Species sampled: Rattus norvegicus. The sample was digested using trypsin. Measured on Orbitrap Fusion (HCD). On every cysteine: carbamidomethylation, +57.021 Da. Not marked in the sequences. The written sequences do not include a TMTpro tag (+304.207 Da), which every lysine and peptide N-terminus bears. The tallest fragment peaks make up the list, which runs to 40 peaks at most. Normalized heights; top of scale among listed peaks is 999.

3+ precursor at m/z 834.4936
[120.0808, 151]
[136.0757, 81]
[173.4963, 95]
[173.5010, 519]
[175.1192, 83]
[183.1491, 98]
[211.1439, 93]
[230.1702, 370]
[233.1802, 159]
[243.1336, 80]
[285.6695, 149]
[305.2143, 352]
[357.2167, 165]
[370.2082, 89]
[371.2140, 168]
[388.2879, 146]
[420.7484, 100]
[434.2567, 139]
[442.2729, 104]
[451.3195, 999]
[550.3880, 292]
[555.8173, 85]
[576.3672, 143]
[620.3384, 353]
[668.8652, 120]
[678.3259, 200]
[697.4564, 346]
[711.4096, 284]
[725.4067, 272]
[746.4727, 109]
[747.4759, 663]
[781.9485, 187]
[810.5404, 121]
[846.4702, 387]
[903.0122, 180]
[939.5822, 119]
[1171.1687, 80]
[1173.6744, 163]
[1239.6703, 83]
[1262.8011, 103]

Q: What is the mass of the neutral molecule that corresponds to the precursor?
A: Neutral mass: 2500.459 Da; formula: (m/z − 1.00728) × 3.

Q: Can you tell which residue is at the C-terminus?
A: K = lysine.

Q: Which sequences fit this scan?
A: EEDKEPLIELFVK
Assignment confidence: high
Lower-ranked matches: n/a

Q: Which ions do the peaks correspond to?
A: 120.0808 (imm F) | 183.1491 (int(PL-CO)) | 211.1439 (int(PL)) | 243.1336 (int(IE)) | 305.2143 (cleaved tag) | 434.2567 (b1) | 451.3195 (y1) | 550.3880 (y2) | 555.8173 (b4++) | 620.3384 (b5++) | 668.8652 (b6++) | 678.3259 (b3) | 697.4564 (y3) | 725.4067 (b7++) | 781.9485 (b8++) | 810.5404 (y4) | 846.4702 (b9++) | 903.0122 (b10++) | 939.5822 (y5) | 1239.6703 (b5) | 1262.8011 (y8)

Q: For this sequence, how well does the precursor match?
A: The m/z calculates to 834.4943, so the error is -0.8 ppm.

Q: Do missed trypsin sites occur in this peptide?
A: 1, namely after K4.

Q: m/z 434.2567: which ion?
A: That peak, m/z 434.2567, is b1: the first residue (E), charge 1+.